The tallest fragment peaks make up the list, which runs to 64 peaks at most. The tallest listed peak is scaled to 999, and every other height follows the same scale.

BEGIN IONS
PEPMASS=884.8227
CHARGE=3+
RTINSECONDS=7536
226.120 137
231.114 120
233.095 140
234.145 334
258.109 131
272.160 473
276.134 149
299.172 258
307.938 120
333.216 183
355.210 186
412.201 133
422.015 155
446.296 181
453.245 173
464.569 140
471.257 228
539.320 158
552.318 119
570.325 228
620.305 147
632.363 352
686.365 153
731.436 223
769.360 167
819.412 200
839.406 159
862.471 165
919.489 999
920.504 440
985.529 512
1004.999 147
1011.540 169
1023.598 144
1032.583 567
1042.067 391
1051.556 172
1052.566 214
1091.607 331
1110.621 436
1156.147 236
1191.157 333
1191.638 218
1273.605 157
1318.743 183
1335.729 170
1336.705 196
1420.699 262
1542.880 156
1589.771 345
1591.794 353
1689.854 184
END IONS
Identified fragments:
226.120 int(PQ)
231.114 int(MV)
234.145 y2
272.160 b3
299.172 int(VAQ)
333.216 y3
412.201 int(PQW)
446.296 y4
453.245 b5-H2O
471.257 b5
552.318 b6-H2O
570.325 b6
632.363 y6
731.436 y7
862.471 y8
919.489 y9
985.529 y18^2
1032.583 y10
1042.067 y19^2
1091.607 y20^2
1110.621 b11
1191.157 y22^2
1335.729 b13
Suggested sequence: TAVAQVIGDRVPQWVLGMVGEIVSK
How sure: 0.99
PTMs: none; Monoisotopic mass: 2651.4469 Da; Intensity explained: 56%; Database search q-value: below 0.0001; Source protein: N-acylethanolamine-hydrolyzing acid amidase (Naaa, Q9D7V9); Protein's organism: Mus musculus

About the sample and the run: The sample comes from Mus musculus. Cleaved with trypsin. Precursors were fragmented using HCD; instrument: Orbitrap Exploris 480.